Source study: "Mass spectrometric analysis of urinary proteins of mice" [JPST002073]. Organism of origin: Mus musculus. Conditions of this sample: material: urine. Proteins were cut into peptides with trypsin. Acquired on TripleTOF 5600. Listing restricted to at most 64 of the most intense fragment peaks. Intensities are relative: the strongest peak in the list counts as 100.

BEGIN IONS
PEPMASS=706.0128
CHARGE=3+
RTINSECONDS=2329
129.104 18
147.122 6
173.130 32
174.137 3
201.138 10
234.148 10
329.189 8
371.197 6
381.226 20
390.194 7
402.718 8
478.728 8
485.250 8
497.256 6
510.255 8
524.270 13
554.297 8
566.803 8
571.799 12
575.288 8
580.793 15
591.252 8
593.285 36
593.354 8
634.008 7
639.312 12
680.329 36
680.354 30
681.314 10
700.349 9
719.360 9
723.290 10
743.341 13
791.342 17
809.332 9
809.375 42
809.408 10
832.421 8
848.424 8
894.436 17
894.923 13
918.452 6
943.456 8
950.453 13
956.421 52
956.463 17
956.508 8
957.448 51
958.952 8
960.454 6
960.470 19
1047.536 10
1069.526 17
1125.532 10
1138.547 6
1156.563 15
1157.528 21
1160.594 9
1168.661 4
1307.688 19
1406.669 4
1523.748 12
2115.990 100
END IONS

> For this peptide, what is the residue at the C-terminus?
Lysine, written K.

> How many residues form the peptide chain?
It contains 18 residues.

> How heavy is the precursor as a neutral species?
2115.017 Da, calculated as (m/z − 1.00728) × 3.

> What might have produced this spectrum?
* SLQDM[Oxidation]KLQSLFESPDFSK (prob. 99%)

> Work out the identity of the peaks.
129.10 (y1-H2O), 173.13 (a2), 234.15 (y2), 329.19 (b3), 478.73 (y8^2+), 524.27 (b9^2+), 571.80 (b10-H2O^2+), 575.29 (y5-H2O), 580.79 (b10^2+), 591.25 (b5), 593.29 (y5), 639.31 (y16^3+), 680.33 (y6), 700.35 (p-NH3^3+), 791.34 (y7-H2O), 809.38 (y7), 832.42 (b7), 894.44 (y15^2+), 943.46 (b8-NH3), 956.42 (y8), 960.47 (b8), 1047.54 (b9), 1069.53 (y9), 1138.55 (y10-H2O), 1156.56 (y10), 1160.59 (b10), 1307.69 (b11), 1523.75 (b13)